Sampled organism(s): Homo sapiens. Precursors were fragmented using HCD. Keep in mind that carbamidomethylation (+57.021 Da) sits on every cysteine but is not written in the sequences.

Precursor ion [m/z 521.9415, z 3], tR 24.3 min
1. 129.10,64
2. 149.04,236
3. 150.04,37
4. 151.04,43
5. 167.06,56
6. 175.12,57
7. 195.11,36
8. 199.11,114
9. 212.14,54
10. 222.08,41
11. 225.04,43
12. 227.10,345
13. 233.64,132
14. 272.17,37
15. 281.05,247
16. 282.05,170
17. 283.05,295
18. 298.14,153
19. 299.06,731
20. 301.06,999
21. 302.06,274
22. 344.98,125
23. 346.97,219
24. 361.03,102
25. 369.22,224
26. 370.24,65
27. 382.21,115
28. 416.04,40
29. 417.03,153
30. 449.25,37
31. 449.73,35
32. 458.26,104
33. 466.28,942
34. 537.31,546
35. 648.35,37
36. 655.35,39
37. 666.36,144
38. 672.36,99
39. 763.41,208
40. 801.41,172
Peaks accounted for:
y1 +R: 175.12
y2 +P: 272.17
y3 +P: 369.22
y4 +P: 466.28
y4 2+: 233.64
y5 +A: 537.31
y6 +E: 666.36
y7 +P: 763.41
y7 2+: 382.21
b3 +KLQ: 370.24
b6 +SSQ: 672.36
b7 +E: 801.41
b8 2+ +P: 449.73
y4-NH3: 449.25
y6-H2O: 648.35
int PEA: 298.14
Interpretation: KLQSSQEPEAPPPR
Reliability: 99%
Mods: none; Precursor mass error: -1.7 ppm; Intensity explained: 40%; Source protein: Melanoma-associated antigen D2 (MAGED2, Q9UNF1); Position in protein: 261-274; Protein's organism: Homo sapiens; Precursor neutral mass: 1562.803 Da; Order taken from the database: K1-Q3, S4-Q6